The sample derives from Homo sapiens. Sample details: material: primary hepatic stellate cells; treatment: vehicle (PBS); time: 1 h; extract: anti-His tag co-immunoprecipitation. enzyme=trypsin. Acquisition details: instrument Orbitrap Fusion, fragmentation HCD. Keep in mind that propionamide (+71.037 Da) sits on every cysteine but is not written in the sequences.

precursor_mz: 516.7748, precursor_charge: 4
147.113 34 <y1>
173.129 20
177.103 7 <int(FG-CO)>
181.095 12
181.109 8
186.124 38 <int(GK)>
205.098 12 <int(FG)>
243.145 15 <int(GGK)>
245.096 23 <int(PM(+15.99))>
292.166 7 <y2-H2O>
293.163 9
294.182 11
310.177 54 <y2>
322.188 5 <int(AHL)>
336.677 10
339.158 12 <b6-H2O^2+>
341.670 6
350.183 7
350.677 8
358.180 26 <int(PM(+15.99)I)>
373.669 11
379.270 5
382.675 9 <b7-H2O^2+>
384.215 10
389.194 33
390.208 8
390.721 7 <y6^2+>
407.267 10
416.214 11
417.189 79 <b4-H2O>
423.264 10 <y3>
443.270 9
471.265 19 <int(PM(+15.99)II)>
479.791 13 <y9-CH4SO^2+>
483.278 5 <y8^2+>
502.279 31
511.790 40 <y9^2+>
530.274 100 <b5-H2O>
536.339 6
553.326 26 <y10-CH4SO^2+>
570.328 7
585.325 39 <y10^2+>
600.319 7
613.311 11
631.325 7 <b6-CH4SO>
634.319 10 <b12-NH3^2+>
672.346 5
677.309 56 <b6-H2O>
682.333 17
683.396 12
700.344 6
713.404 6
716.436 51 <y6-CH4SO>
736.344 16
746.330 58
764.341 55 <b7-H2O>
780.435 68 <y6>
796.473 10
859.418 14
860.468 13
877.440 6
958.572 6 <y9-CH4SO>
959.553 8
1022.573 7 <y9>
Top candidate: EPAHLM(+15.99)SLFGGKPM(+15.99)IIYK
Conf.: probable
Alternatives: n/a
Modifications: oxidation on M6 and oxidation on M14
Precursor error: +5.7 ppm
Explained intensity: 66%
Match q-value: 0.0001
Protein match: Gelsolin (GSN, P06396)
Protein positions: 531-548